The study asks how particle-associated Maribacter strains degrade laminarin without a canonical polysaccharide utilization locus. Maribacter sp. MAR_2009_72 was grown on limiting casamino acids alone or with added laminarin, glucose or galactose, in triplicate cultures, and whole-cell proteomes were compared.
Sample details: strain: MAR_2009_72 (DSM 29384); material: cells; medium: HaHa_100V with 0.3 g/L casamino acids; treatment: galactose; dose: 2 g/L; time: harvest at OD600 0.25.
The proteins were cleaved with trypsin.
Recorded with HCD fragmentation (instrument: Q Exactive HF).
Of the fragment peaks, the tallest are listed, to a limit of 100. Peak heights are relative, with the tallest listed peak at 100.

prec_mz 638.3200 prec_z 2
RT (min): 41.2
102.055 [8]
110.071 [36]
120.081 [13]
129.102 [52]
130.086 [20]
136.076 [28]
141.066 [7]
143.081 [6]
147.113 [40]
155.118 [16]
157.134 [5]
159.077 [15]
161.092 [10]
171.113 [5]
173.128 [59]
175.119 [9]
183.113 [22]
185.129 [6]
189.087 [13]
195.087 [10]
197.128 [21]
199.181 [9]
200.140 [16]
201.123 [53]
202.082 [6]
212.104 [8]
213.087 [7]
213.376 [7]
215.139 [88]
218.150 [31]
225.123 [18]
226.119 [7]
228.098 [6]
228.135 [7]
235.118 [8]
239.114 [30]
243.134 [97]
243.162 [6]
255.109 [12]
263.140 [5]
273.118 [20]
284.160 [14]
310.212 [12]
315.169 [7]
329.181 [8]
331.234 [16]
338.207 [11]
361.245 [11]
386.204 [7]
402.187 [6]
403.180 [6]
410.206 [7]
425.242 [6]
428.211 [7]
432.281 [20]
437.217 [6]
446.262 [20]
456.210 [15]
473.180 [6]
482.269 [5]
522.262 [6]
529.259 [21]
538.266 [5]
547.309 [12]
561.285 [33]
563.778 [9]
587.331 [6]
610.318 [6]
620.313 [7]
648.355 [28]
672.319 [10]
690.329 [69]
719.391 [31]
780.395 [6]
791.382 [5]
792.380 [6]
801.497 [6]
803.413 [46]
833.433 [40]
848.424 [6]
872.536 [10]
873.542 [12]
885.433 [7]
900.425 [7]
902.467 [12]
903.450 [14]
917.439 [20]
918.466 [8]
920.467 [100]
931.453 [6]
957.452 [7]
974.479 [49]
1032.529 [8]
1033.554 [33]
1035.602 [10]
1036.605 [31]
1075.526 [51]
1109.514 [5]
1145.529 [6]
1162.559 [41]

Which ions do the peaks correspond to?
  147.11 y1
  218.15 y2
  331.23 y3
  446.26 y4
  561.29 y5
  690.33 y6
  803.41 y7
  974.48 y9
  1075.53 y10
  538.27 y10^2
  1162.56 y11
  201.12 b2
  129.10 y1-H2O
  130.09 y1-NH3
  200.14 y2-H2O
  672.32 y6-H2O
  900.43 y8-NH3
  957.45 y9-NH3
  529.26 y10-H2O^2
  1145.53 y11-NH3
  183.11 b2-H2O
  284.16 b3-H2O
  456.21 b5-NH3
  173.13 a2
  255.11 TGN-H2O internal
  273.12 TGN internal
  386.20 TGNL internal
  102.06 immonium E

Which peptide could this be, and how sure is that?
ISTGNLEDDIAK
P(correct): 0.90
Competing matches: n/a
Apparently also in the isolation window: ELISNATDATLK (2+), giving b2 243.13, y3 361.25, y4 432.28, y5 547.31, y6 648.36, y7 719.39, y8 833.43, y9 920.47, y10 1033.55